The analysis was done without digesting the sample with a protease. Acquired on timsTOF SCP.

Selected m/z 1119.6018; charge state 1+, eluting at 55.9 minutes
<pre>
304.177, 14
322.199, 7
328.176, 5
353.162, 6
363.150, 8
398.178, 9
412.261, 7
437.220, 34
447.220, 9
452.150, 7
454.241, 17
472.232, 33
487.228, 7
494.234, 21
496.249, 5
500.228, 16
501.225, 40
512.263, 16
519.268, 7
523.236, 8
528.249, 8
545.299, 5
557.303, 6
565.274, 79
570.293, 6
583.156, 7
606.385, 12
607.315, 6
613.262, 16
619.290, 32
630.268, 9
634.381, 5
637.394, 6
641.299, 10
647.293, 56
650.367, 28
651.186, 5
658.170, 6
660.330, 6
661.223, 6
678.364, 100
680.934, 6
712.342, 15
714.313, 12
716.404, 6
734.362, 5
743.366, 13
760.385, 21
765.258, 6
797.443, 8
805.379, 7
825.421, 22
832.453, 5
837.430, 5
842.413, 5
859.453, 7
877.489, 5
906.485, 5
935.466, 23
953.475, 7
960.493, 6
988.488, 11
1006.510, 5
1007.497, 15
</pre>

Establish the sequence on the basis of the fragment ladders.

The precursor ion at m/z 1119.6018 carries charge 1+, so its neutral mass is 1118.595 Da.

Series: b; read from: N-terminus; start: a proton (1.007):
b(n) 322.199: +321.192 = a stretch that the mass alone does not identify
b(n) 437.220: +115.021 = D
b(n) 565.274: +128.054 = Q
b(n) 678.364: +113.090 = L/I
b(n) 825.421: +147.057 = F
b(n) 988.488: +163.067 = Y
Remainder from the last b ion to MH+ minus water: 113.10 = L/I

What the steps support is {321.192}DQLFYL; they leave the rest open. Mass does not tell L from I, so L stands for either.

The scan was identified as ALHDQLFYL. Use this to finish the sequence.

321.192 Da is ALH, whose residues add up to 321.180.
Calculated mass 1118.576 Da; observed 1118.595 Da.

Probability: 99%
Fragment ions: b3 = 322.199, b4 = 437.220, internal LHDQ = 494.234, b5 = 565.274, a6 = 650.367, b6-H2O = 660.330, b6 = 678.364, a7 = 797.443, b7 = 825.421, y7 = 935.466, a8 = 960.493, b8 = 988.488